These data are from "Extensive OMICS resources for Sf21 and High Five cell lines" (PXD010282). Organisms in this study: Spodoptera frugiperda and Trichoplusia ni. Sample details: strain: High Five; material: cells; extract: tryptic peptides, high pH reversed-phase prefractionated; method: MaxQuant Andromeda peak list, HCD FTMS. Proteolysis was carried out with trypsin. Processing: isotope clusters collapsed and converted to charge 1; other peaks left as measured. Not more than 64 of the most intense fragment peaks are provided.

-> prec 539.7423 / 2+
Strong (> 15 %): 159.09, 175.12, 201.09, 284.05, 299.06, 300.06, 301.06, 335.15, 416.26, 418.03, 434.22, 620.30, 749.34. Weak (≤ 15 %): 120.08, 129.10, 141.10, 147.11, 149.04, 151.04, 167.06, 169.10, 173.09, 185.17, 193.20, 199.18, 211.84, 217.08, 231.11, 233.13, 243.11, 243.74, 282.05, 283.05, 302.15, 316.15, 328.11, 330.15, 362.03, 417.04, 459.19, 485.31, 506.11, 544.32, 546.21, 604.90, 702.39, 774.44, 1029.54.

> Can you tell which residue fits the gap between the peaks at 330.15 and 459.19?
The separation is 129.04, consistent with glutamate (E) at residue mass 129.04.

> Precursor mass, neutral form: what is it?
Using (m/z − 1.00728) × 2, the mass is 1077.470 Da.

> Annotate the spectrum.
620.30 is y4; 434.22 is y3; 335.15 is y2; 175.12 is y1; 159.09 is Imm-W; 749.34 is y5; 231.11 is a2; 330.15 is b3; 120.08 is Imm-F; 459.19 is b4

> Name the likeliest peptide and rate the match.
[Gln->pyro-Glu]-QFAEWVC[Carbamidomethyl]R - 99%

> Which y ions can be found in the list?
y1, y2, y3, y4 and y5.

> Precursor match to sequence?
We calculate m/z 539.7424, so the error is -0.1 ppm.

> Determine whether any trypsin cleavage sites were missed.
Missed sites: 0.